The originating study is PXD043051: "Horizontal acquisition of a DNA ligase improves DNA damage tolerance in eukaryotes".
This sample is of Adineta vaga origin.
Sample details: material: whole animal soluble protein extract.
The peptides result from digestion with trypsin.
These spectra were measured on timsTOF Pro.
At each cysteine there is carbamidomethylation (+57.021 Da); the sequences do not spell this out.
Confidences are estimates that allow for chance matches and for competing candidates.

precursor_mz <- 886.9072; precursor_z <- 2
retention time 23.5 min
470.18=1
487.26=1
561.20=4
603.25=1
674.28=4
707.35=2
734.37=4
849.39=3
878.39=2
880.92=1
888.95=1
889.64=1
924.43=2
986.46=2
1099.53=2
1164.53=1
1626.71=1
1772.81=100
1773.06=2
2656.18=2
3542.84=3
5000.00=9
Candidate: ACEEAIIHDTQQTEK (prob. 90%)
Error: -2.7 ppm
Intensity explained: 84%
Backbone bonds with an ion: 6 of 14
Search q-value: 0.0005
Stretches of unproven order: A1-A5, T10-E14
Explained peaks: y6 = 734.37 | y7 = 849.39 | y8 = 986.46 | y9 = 1099.53 | b5 = 561.20 | b6 = 674.28 | b8 = 924.43 | b14 = 1626.71 | y4-18 = 487.26 | parent-17(2+) = 878.39 | parent = 1772.81